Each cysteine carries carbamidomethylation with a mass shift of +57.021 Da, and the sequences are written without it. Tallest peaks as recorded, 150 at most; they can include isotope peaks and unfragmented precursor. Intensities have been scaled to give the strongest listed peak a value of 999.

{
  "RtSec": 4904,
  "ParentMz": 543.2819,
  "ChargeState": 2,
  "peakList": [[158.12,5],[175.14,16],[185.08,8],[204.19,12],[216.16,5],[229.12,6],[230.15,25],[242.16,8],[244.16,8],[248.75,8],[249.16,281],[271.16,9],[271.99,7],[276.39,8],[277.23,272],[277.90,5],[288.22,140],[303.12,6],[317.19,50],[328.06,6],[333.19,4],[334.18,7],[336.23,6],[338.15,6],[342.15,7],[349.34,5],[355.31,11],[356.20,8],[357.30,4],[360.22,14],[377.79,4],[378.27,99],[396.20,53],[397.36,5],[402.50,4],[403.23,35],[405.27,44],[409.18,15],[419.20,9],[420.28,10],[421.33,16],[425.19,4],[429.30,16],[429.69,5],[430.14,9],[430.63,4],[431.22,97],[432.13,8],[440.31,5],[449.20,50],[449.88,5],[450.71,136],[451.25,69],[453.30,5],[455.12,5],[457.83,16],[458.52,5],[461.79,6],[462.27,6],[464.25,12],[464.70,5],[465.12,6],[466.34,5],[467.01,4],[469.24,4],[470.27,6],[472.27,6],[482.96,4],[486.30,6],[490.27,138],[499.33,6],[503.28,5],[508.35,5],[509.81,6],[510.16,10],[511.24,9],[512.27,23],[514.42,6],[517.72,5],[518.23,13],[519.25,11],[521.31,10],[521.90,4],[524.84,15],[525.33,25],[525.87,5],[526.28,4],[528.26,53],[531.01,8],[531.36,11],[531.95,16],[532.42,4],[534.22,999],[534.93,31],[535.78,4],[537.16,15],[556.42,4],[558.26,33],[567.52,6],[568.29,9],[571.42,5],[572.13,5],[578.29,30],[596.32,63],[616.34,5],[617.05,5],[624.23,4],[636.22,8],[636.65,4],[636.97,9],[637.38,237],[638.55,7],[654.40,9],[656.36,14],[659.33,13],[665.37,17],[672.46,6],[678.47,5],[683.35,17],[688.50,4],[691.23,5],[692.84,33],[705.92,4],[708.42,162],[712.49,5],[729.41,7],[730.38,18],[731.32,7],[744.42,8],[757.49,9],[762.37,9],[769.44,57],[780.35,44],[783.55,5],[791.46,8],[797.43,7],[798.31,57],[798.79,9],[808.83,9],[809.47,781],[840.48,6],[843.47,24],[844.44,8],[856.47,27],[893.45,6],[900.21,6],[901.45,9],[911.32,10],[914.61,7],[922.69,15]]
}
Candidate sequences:
1) YLTAFSDLR (prob. 0.99)
PTMs: none
Calculated mass: 1084.5553 Da
Precursor mass error: -5.6 ppm
Matched intensity: 71%
From protein: Dimethylaniline monooxygenase (AB1Y20_015037, A0AB34JVX5)
Precursor neutral mass: 1084.549 Da
Residues the ladder does not order: Y1-L2, L8-R9
Peak annotations: 249.16: a2, 277.23: b2, 288.22: y2, 378.27: b3, 396.20: y7-18^2+, 403.23: y3, 405.27: y7^2+, 431.22: b4-18, 432.13: b4-18 M+1, 449.20: b4, 490.27: y4, 534.22: precursor-18^2+, 578.29: b5-18, 596.32: b5, 637.38: y5, 638.55: y5 M+1, 708.42: y6, 780.35: b7-18, 798.31: b7, 809.47: y7

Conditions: Sample species: Prymnesium parvum. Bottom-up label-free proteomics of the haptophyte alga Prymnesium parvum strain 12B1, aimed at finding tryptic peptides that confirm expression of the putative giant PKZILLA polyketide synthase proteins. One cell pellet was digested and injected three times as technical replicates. enzyme=trypsin. How were the spectra acquired? On Orbitrap Fusion, using CID. Fragment masses are of low resolution, good to about 0.5 m/z.